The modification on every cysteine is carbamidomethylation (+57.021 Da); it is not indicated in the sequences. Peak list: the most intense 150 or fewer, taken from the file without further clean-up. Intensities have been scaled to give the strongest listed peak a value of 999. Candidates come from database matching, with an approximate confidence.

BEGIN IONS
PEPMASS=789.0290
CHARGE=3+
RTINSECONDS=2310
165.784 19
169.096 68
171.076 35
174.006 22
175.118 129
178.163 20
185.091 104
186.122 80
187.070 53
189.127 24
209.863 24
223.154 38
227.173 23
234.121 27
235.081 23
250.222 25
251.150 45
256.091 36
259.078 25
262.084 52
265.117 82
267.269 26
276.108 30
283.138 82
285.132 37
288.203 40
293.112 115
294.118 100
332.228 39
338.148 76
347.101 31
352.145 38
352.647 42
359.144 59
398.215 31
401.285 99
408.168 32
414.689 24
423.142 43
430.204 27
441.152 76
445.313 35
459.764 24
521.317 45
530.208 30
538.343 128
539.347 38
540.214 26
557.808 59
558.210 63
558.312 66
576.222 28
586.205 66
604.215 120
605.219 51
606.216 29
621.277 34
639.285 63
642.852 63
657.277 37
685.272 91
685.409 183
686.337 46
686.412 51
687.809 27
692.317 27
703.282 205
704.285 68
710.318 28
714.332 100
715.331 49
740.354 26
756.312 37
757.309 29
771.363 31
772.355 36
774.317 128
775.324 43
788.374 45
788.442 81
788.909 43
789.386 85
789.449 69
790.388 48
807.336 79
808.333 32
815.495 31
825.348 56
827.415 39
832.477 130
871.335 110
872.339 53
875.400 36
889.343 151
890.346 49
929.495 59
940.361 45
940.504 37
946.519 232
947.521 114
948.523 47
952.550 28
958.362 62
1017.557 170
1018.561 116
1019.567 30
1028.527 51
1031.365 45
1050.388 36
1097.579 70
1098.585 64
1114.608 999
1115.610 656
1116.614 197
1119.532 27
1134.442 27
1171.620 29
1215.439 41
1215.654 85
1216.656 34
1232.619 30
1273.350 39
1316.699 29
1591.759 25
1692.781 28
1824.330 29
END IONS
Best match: (ac)-HNM(ox)YVADCTTPANFFHLLR
Confidence in the match: fairly confident
Elemental formula: C105H153N29O30S2 | Theoretical neutral mass: 2364.0780 Da | Precursor error: -5.4 ppm | Cleavages seen: 16 of 18 | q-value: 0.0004 | Organism: Flavobacterium johnsoniae | Precursor neutral mass: 2364.065 Da
Annotated peaks: 1114.61 (y9), 1115.61 (y9 M+1), 946.52 (y7), 703.28 (b5), 1116.61 (y9 M+2), 685.41 (y5), 1017.56 (y8), 889.34 (b7), 832.48 (y6), 175.12 (y1), 774.32 (b6), 538.34 (y4), 604.22 (b4), 1018.56 (y8 M+1), 947.52 (y7 M+1), 871.34 (b7-18), 714.33 (int. PANFFH), 401.29 (y3), 685.27 (b5-18), 1215.65 (y10), 283.14 (int. PAN), 441.15 (b3), 1097.58 (y9-17), 169.10 (int. PA), 704.29 (b5 M+1), 558.31 (y9^2 M+1), 586.21 (b4-18), 1098.59 (y9-17 M+1), 639.29 (b5-64), 929.50 (y7-17), 557.81 (y9^2), 825.35 (b7-64), 187.07 (int. AD), 872.34 (b7-18 M+1), 262.08 (int. NM(ox)), 686.41 (y5 M+1), 605.22 (b4 M+1), 715.33 (int. PANFFH M+1), 890.35 (b7 M+1), 948.52 (y7 M+2), 1031.37 (b8-18), 251.15 (int. HL), 521.32 (y4-17), 775.32 (b6 M+1), 423.14 (b3-18), 288.20 (y2), 223.15 (int. HL-28), 539.35 (y4 M+1), 352.15 (b5^2), 285.13 (int. FH), 756.31 (b6-18), 1216.66 (y10 M+1), 347.10 (int. ADC), 398.22 (int. FHL), 1019.57 (y8 M+2), 276.11 (b2-18), 1316.70 (y11), 576.22 (a4), 710.32 (b6-64), 430.20 (int. PANF), 540.21 (b4-64), 1591.76 (y13), 227.17 (int. LL)

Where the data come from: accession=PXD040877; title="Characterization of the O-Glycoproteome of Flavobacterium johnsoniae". The specimen is from Flavobacterium johnsoniae UW101. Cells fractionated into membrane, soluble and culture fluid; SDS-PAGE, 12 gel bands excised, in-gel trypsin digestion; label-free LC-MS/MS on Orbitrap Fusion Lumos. The sample: strain: UW101; material: soluble fraction; extract: SDS-PAGE gel bands, trypsin digest. Protease for the digest: trypsin. Spectra from Orbitrap Fusion Lumos.